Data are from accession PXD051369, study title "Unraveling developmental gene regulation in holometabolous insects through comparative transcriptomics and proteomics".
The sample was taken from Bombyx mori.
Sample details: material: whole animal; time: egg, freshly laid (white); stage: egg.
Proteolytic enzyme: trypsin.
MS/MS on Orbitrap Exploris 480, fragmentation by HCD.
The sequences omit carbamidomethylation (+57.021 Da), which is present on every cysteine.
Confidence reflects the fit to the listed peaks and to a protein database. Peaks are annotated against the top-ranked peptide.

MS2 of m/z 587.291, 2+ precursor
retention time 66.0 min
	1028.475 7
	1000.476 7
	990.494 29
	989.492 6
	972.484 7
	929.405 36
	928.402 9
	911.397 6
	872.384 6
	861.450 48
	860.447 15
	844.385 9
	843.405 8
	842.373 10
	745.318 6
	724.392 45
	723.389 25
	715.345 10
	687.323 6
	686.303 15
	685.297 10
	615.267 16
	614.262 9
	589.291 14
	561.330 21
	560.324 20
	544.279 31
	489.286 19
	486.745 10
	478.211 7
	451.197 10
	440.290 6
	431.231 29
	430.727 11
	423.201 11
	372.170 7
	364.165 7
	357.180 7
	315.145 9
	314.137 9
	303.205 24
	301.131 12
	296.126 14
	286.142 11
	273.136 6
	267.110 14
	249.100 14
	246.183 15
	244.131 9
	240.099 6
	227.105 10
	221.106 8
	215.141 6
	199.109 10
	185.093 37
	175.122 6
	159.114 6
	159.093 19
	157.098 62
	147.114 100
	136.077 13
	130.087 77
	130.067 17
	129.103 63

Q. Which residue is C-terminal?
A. K (lysine).

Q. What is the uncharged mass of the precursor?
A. Mass (neutral) 1172.567 Da, computed as (m/z − 1.00728) × 2.

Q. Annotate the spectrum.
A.
mz,ion
129.103,y(1)-H2O
130.087,y(1)-NH3
136.077,Imm-Y
147.114,y(1)
157.098,a(2)
159.093,Imm-W
185.093,b(2)
199.109,internal PE-CO
227.105,internal PE
246.183,y(2)
249.100,internal EH-H2O
267.110,internal EH
273.136,internal HY-CO
286.142,a(3)
296.126,b(3)-H2O
301.131,internal HY
303.205,y(3)
314.137,b(3)
364.165,internal PEH
372.170,internal HYA
423.201,a(4)
430.727,y(7)²⁺
451.197,b(4)
478.211,internal YAWG
489.286,y(4)
560.324,y(5)
614.262,b(5)
685.297,b(6)
723.389,y(6)
860.447,y(7)
928.402,b(8)
989.492,y(8)

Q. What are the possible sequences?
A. SPEHYAWGVK, 0.99

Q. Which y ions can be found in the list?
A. y1, y2, y3, y4, y5, y6, y7 and y8.

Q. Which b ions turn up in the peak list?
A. b2, b3, b4, b5, b6 and b8.